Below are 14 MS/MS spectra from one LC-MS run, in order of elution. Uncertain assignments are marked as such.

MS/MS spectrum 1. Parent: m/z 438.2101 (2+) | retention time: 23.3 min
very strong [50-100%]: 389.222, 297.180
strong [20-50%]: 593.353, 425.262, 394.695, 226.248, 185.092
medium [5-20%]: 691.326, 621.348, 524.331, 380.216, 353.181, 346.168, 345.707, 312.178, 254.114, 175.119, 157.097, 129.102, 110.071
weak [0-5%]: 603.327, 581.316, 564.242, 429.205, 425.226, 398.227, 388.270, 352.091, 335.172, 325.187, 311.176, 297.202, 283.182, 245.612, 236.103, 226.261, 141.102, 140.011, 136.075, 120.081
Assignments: 175.119 y1 +R; 312.178 y2 +H; 425.262 y3 +L; 524.331 y4 +V; 691.326 y5 +S[Phospho]; 346.168 y5²⁺; 394.695 y6²⁺ +P; 185.092 b2 +SP; 352.091 b3 +S[Phospho]; 564.242 b5 +VL; 593.353 y5-H3PO4; 297.180 y5-H3PO4²⁺; 345.707 y6-H3PO4²⁺; 254.114 b3-H3PO4; 353.181 b4-H3PO4; 603.327 b6-H3PO4; 157.097 a2; 389.222 precursor-H3PO4²⁺; 429.205 precursor-H2O²⁺; 110.071 imm. H
Call: SPS[Phospho]VLHR
Confidence in the match: 99%
Alternative assignments: n/a
Modifications: phosphorylation on S3
Molecular formula: C34H59N12O13P
Stretches of unproven order: none

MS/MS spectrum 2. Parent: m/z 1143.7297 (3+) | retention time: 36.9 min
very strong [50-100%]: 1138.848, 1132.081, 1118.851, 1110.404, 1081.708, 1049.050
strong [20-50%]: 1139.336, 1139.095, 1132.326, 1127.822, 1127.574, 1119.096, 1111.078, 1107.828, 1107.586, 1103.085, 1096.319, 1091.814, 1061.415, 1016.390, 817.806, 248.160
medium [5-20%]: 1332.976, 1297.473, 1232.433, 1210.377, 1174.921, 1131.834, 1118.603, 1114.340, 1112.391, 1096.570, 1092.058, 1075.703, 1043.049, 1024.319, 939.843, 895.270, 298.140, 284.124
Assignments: 248.160 y2 +TK; 817.806 y15²⁺; 939.843 y17²⁺ +DE; 1110.404 y20²⁺ +PED; 1174.921 y21²⁺ +E; 1232.433 y22²⁺ +D; 1081.708 y29³⁺; 284.124 b3 +DAP; 1210.377 b11; 1061.415 y20-H3PO4²⁺; 1112.391 b11-H3PO4; 1111.078 precursor-H3PO4³⁺; 298.140 internal-PAE
Call: DAPAES[Phospho]DAEDEPEDDEGGDDSDSES[Phospho]KAEETK
Confidence in the match: 25%
Alternative assignments: DAPAES[Phospho]DAEDEPEDDEGGDDSDS[Phospho]ESKAEETK [15%]; DAPAES[Phospho]DAEDEPEDDEGGDDS[Phospho]DSESKAEETK [10%]

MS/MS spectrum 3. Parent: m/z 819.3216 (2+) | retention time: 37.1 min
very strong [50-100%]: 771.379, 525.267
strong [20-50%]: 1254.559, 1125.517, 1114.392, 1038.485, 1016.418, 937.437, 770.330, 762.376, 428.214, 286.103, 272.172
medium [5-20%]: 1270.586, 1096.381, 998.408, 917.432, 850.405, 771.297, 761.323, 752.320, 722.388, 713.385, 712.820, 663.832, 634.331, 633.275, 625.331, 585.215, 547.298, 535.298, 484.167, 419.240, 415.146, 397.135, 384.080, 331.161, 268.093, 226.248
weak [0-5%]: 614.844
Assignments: 272.172 y2 +PR; 419.240 y3 +F; 547.298 y5 +GA; 634.331 y6 +S; 850.405 y8 +SE; 937.437 y9 +S; 1038.485 y10 +T; 1125.517 y11 +S; 1254.559 y12 +E; 384.080 b3 +S[Phospho]SE; 286.103 b3-H3PO4; 415.146 b4-H3PO4; 770.330 precursor-H3PO4²⁺
Call: S[Phospho]SEESTSSESGAFPR
Confidence in the match: 55%
Alternative assignments: SS[Phospho]EESTSSESGAFPR [45%]

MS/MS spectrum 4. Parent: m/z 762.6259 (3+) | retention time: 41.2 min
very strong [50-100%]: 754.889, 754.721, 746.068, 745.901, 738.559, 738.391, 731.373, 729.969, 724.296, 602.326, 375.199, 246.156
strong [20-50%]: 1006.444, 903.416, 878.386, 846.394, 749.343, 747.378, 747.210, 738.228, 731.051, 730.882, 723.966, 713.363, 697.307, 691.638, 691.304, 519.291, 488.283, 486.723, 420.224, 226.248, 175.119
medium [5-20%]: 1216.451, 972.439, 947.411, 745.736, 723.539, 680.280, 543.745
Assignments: 175.119 y1 +R; 246.156 y2 +A; 375.199 y3 +E; 488.283 y4 +L; 602.326 y5 +N; 731.373 y6 +E; 846.394 y7 +D; 903.416 y8 +G; 420.224 b3 +KYQ; 519.291 b4 +V; 1216.451 b10; 713.363 y6-H2O; 972.439 y9-H3PO4; 486.723 y9-H3PO4²⁺; 543.745 y10-H3PO4²⁺; 947.411 b8-H3PO4; 729.969 precursor-H3PO4³⁺
Call: KYQVS[Phospho]EDDGNS[Phospho]GDENLEAR
Confidence in the match: 99%
Alternative assignments: n/a
Modifications: phosphorylation on S5 and phosphorylation on S11
Molecular formula: C85H134N26O44P2
Stretches of unproven order: K1-Q3, S5-N10

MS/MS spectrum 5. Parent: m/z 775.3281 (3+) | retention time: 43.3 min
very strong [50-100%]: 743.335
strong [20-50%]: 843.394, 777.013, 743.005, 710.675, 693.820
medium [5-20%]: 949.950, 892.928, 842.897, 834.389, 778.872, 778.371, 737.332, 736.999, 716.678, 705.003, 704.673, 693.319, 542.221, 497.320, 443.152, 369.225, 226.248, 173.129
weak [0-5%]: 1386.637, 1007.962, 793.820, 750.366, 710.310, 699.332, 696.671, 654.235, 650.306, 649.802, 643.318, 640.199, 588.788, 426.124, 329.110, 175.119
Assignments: 175.119 y1 +R; 369.225 y3 +PP; 497.320 y4 +K; 649.802 y12²⁺; 693.319 y13²⁺ +S; 778.371 y15²⁺ +GI; 842.897 y16²⁺ +E; 640.199 b6; 329.110 b4-H3PO4; 443.152 b5-H3PO4; 542.221 b6-H3PO4; 650.306 y12²⁺+i; 693.820 y13²⁺+i
Call: S[Phospho]GSDNVEGISGEDQDAADKPPR
Confidence in the match: 55%
Alternative assignments: SGS[Phospho]DNVEGISGEDQDAADKPPR [35%]

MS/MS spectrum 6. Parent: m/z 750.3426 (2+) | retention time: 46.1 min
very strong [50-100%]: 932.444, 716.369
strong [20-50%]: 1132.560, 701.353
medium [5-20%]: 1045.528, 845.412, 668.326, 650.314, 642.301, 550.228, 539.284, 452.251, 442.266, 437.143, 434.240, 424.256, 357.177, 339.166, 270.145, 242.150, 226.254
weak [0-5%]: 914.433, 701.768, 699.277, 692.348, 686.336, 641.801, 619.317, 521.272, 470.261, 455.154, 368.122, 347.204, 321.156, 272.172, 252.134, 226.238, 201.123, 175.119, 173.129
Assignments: 175.119 y1 +R; 347.204 y3 +TA; 619.317 y6 +GSQ; 716.369 y7 +P; 845.412 y8 +E; 932.444 y9 +S; 1045.528 y10 +I; 1132.560 y11 +S; 368.122 b3 +SS[Phospho]I; 455.154 b4 +S; 914.433 y9-H2O; 270.145 b3-H3PO4; 357.177 b4-H3PO4; 437.143 b4-H2O; 470.261 b5-H3PO4; 550.228 b5-H2O; 686.336 b7-H3PO4; 701.353 precursor-H3PO4²⁺; 173.129 internal-IS-CO; 201.123 internal-IS
Call: SS[Phospho]ISISEPGSQTAR
Confidence in the match: 60%
Alternative assignments: S[Phospho]SISISEPGSQTAR [40%]

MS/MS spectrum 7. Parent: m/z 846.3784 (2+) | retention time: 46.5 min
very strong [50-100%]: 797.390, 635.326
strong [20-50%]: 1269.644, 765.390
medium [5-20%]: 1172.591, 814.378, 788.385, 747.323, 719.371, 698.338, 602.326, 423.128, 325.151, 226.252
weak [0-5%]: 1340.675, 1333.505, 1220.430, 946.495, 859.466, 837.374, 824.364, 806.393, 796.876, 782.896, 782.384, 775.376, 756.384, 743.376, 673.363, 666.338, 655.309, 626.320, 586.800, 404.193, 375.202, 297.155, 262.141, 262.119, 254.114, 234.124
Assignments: 602.326 y6; 673.363 y7 +A; 859.466 y9 +SV; 946.495 y10 +S; 1172.591 y12 +PE; 586.800 y12²⁺; 1269.644 y13 +P; 635.326 y13²⁺; 1340.675 y14 +A; 719.371 y15²⁺ +P; 423.128 b4; 626.320 y13-H2O²⁺; 254.114 b3-H3PO4; 325.151 b4-H3PO4; 797.390 precursor-H3PO4²⁺; 837.374 precursor-H2O²⁺
Call: SS[Phospho]PAPPESSVAPVSSGR
Confidence in the match: 50%
Alternative assignments: S[Phospho]SPAPPESSVAPVSSGR [40%]

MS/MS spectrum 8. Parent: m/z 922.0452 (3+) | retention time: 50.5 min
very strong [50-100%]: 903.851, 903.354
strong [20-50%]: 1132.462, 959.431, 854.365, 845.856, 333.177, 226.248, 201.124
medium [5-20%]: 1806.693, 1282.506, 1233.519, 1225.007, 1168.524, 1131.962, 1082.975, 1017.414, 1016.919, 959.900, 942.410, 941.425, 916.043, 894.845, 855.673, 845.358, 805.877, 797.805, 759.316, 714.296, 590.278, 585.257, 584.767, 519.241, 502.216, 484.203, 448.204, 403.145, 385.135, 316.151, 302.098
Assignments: 333.177 y3 +GEK; 448.204 y4 +D; 519.241 y5 +A; 590.278 y6 +A; 1168.524 y11; 584.767 y11²⁺; 797.805 y15²⁺; 903.354 y17²⁺ +PN; 959.900 y18²⁺ +L; 1016.919 y19²⁺ +N; 1131.962 y21²⁺ +TE; 1282.506 y24²⁺ +DGE; 201.124 b2 +TV; 316.151 b3 +D; 502.216 b5 +GE; 959.431 b9; 854.365 y17-H3PO4²⁺; 894.845 y17-NH3²⁺; 1082.975 y21-H3PO4²⁺; 1233.519 y24-H3PO4²⁺; 484.203 b5-H2O; 585.257 b6-H2O; 714.296 b7-H2O; 941.425 b9-H2O; 942.410 b9-NH3; 916.043 precursor-H2O³⁺; 302.098 internal-DGE; 403.145 internal-DGET; 903.851 y17²⁺+i; 1017.414 y19²⁺+i; 1132.462 y21²⁺+i
Call: TVDGETENLPNGDSS[Phospho]PKS[Phospho]SVAADGEK
Confidence in the match: 40%
Alternative assignments: TVDGETENLPNGDSS[Phospho]PKSS[Phospho]VAADGEK [30%]; TVDGETENLPNGDS[Phospho]SPKS[Phospho]SVAADGEK [10%]; TVDGETENLPNGDS[Phospho]SPKSS[Phospho]VAADGEK [5%]

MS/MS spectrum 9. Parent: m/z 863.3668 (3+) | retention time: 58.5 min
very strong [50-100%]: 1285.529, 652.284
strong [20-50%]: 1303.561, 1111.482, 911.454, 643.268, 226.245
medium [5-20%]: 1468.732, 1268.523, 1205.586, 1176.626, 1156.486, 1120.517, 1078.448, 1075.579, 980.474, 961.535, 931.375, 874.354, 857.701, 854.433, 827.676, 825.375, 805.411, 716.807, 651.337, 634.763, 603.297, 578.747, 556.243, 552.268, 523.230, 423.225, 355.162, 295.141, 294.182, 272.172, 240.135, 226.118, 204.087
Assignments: 294.182 y2 +FK; 423.225 y3 +E; 552.268 y4 +E; 651.337 y5 +V; 911.454 y7 +PY; 1078.448 y8 +S[Phospho]; 1303.561 y10 +PQ; 652.284 y10²⁺; 716.807 y11²⁺ +E; 874.354 b9; 931.375 b10 +G; 1156.486 b12 +PQ; 578.747 b12²⁺; 1285.529 b13 +E; 643.268 b13²⁺; 980.474 y8-H3PO4; 1205.586 y10-H3PO4; 603.297 y10-H3PO4²⁺; 226.118 internal-PQ; 355.162 internal-PQE
Call: SSEASHSTSGPQEPQS[Phospho]PYVEEFK
Confidence in the match: 90%
Alternative assignments: n/a
Modifications: phosphorylation on S16
Molecular formula: C107H159N28O45P
Taxon: Arabidopsis thaliana
Stretches of unproven order: S1-S9, P11-Q12, P14-Q15, P17-Y18, F22-K23
Further peaks fit a co-eluting peptide: EKYETNPALYGELAK [z=2] - 961.535 y9; 1075.579 y10; 1176.626 y11; 1468.732 y13

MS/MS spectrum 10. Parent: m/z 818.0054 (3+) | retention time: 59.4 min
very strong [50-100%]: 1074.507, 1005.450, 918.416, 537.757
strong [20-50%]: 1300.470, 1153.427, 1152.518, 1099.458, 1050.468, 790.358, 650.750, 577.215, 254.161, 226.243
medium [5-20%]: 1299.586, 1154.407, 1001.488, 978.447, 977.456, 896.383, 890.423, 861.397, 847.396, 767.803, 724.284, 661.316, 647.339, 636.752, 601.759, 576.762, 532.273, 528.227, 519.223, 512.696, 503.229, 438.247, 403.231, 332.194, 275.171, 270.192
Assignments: 275.171 y2 +QK; 403.231 y3 +Q; 532.273 y4 +E; 661.316 y5 +E; 790.358 y6 +E; 861.397 y7 +A; 918.416 y8 +G; 1005.450 y9 +S; 503.229 y9²⁺; 1152.518 y10 +F; 576.762 y10²⁺; 1299.586 y11 +F; 254.161 b2 +RP; 512.696 b8²⁺; 1153.427 b9 +E; 577.215 b9²⁺; 650.750 b10²⁺ +F; 724.284 b11²⁺ +F; 767.803 b12²⁺ +S; 1099.458 y19-H3PO4²⁺; 438.247 b4-H3PO4; 528.227 b9-H3PO4²⁺; 601.759 b10-H3PO4²⁺
Call: RPTT[Phospho]PEM[Oxidation]DEFFSGAEEEQQK
Confidence in the match: 75%
Alternative assignments: RPT[Phospho]TPEM[Oxidation]DEFFSGAEEEQQK [25%]

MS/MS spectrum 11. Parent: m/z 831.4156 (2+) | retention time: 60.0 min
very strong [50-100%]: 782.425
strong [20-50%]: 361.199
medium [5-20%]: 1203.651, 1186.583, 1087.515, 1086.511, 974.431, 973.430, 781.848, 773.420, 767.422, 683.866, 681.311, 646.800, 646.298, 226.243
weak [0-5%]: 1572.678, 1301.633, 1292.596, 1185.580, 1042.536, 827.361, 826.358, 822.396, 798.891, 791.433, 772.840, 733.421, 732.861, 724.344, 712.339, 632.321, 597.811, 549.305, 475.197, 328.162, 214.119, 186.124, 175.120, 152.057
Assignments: 175.120 y1 +R; 361.199 y2 +W; 1042.536 y8; 683.866 y11²⁺ +PAR; 1301.633 b11; 1203.651 b11-H3PO4; 782.425 precursor-H3PO4²⁺
Call: KS[Phospho]PARPEILNDWR
Confidence in the match: 90%
Alternative assignments: n/a
Modifications: phosphorylation on S2
Molecular formula: C70H113N22O23P
Stretches of unproven order: K1-S2, P3-R5, P6-D11

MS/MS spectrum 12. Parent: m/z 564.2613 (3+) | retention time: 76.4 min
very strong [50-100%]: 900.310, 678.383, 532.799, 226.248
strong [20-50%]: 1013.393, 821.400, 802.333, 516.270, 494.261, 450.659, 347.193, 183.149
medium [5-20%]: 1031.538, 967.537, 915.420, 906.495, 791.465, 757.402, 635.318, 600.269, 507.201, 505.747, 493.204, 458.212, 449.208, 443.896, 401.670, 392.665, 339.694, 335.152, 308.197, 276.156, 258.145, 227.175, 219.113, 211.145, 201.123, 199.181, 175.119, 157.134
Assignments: 276.156 y2 +EK; 347.193 y3 +A; 494.261 y4 +F; 678.383 y6 +LA; 339.694 y6²⁺; 791.465 y7 +L; 906.495 y8 +D; 900.310 b8; 450.659 b8²⁺; 1013.393 b9 +L; 507.201 b9²⁺; 258.145 y2-H2O; 600.269 b6-H3PO4; 802.333 b8-H3PO4; 401.670 b8-H3PO4²⁺; 915.420 b9-H3PO4; 458.212 b9-H3PO4²⁺; 199.181 internal-LL-CO; 219.113 internal-AF; 227.175 internal-LL
Call: TGRSS[Phospho]ESDLLAFAEK
Confidence in the match: 45%
Alternative assignments: TGRS[Phospho]SESDLLAFAEK [35%]; T[Phospho]GRSSESDLLAFAEK [10%]; TGRSSES[Phospho]DLLAFAEK [5%]

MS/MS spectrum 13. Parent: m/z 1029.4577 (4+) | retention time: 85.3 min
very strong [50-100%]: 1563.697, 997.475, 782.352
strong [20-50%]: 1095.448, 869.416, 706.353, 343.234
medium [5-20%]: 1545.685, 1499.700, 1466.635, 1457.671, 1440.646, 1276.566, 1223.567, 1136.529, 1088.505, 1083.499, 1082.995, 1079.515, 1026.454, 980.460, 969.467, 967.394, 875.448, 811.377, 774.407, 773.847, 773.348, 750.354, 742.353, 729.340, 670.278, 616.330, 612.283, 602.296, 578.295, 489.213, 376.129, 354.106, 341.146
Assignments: 343.234 y3 +PVK; 616.330 y6 +GSE; 774.407 y8 +GT; 875.448 y9 +T; 1079.515 y11 +GM[Oxidation]; 1136.529 y12 +G; 1223.567 y13 +S; 612.283 y13²⁺; 1466.635 y16 +GGE; 1563.697 y17 +P; 782.352 y17²⁺; 1026.454 y21²⁺; 1082.995 y22²⁺ +L; 354.106 b3 +SVS[Phospho]; 967.394 b8; 1095.448 b9 +Q; 1499.700 y17-CH4SO; 1545.685 y17-H2O; 750.354 y17-CH4SO²⁺; 773.348 y17-H2O²⁺; 578.295 b6-H3PO4; 706.353 b7-H3PO4; 869.416 b8-H3PO4; 997.475 b9-H3PO4; 341.146 internal-PGGE; 376.129 internal-NM[Oxidation]N; 489.213 internal-LNM[Oxidation]N; 742.353 internal-PPQQYQ; 773.847 y17-H2O²⁺+i; 1083.499 y22²⁺+i
Call: SVS[Phospho]PPQQYQPNSAGENSVLNM[Oxidation]NLPGGESGGM[Oxidation]TGTGSEPVK
Confidence in the match: 60%
Alternative assignments: S[Phospho]VSPPQQYQPNSAGENSVLNM[Oxidation]NLPGGESGGM[Oxidation]TGTGSEPVK [30%]

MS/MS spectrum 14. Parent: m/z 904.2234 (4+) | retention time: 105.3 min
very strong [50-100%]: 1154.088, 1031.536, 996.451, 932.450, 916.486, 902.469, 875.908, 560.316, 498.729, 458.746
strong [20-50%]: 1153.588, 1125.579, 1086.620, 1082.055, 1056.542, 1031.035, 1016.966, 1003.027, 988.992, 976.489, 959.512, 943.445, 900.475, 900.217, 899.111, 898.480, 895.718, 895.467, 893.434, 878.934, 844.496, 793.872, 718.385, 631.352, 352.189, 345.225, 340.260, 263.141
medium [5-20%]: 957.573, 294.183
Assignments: 976.489 y8; 902.469 y16²⁺; 1031.035 y19²⁺ +GSI; 1153.588 y22²⁺ +GST; 1031.536 y19²⁺+i; 1154.088 y22²⁺+i
Call: QSWDGPKPISIVGSTGSIGTQTLDIVAENPDKFR
Confidence in the match: 60%
Alternative assignments: n/a

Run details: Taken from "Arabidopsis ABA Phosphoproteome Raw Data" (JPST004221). The sample material stems from Arabidopsis thaliana. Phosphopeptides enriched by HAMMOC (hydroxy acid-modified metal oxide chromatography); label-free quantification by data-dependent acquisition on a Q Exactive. Conditions of this sample: strain: Col-0; genotype: wild type; material: shoot; treatment: abscisic acid (ABA); dose: 50 µM; time: 90 min; extract: phosphopeptide enrichment (HAMMOC). Protease for the digest: trypsin. The instrument was Q Exactive, and the fragmentation method was HCD.